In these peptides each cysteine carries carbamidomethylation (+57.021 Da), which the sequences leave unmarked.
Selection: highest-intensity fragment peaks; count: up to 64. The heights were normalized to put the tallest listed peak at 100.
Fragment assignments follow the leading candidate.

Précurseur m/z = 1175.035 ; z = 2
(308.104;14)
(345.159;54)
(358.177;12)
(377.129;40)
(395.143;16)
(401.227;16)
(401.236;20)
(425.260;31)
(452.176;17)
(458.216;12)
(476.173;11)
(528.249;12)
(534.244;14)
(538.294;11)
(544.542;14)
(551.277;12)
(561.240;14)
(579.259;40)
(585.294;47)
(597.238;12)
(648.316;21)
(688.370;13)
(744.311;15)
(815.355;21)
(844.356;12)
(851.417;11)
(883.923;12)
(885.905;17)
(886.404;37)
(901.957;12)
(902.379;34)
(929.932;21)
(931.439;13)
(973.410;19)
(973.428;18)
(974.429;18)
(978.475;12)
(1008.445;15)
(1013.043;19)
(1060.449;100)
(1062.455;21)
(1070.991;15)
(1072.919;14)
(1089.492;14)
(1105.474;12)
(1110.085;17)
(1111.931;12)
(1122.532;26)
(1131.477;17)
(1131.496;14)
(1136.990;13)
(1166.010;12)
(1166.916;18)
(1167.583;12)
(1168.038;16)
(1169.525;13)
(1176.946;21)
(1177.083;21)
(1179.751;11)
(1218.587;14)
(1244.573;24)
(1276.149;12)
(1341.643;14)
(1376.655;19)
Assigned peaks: 345.16 b3, 425.26 y3, 561.24 b5-H2O, 579.26 b5, 585.29 y4, 815.36 y6, 885.91 y16++, 902.38 y7, 973.41 y8, 1060.45 y9, 1131.48 y10, 1166.01 p-H2O++, 1218.59 b11, 1244.57 y11, 1376.66 b13
Peptide candidates:
1. ALCFSPDSQVLASASDDCHIR (prob. 99%)
Mods: only the fixed ones
Molecular formula: C97H153N29O35S2
Theoretical neutral mass: 2348.0525 Da
Share of listed intensity explained: 37%
Backbone bonds with an ion: 10 of 20
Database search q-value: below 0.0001
Observed mass: 2348.055 Da
Residues whose order the peaks leave open: A1-C3, F4-S5, P6-V10, H19-R21

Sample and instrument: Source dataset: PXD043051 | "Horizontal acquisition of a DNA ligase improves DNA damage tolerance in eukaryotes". The specimen is from Adineta vaga. Sample conditions: material: whole animal soluble protein extract. Protease: trypsin. Spectra were acquired on timsTOF Pro.